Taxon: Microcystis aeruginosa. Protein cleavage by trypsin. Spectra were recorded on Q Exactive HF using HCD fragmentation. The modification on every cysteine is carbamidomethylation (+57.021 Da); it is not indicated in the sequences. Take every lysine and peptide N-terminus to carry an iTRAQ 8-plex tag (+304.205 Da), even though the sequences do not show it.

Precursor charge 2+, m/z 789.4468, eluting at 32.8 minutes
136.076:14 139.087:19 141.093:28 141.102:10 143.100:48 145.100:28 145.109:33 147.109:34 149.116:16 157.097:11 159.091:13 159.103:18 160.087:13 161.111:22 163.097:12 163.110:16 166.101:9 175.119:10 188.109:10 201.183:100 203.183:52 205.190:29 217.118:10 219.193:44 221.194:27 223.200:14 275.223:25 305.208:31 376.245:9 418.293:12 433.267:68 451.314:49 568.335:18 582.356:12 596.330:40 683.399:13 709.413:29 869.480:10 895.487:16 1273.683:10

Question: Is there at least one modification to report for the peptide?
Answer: No, none to report.

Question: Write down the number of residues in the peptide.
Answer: 7 residues in total.

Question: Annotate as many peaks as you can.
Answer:
- y1 +K, 451.314
- y2 +M, 582.356
- y3 +T, 683.399
- y4 +W, 869.480
- b1 +Q, 433.267
- b2 +Y, 596.330
- b3 +I, 709.413
- b4 +W, 895.487
- a2, 568.335
- Y immonium, 136.076
- W immonium, 159.091
- whole tag, 305.208

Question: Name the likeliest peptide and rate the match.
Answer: QYIWTMK
Assignment confidence: near certain, 99%

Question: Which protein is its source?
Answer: Glucose-1-phosphate adenylyltransferase (glgC, B0JJI5), residues 106 to 112.

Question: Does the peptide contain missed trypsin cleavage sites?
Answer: There are none.

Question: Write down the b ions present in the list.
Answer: b1, b2, b3 and b4.

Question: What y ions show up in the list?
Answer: y1, y2, y3 and y4.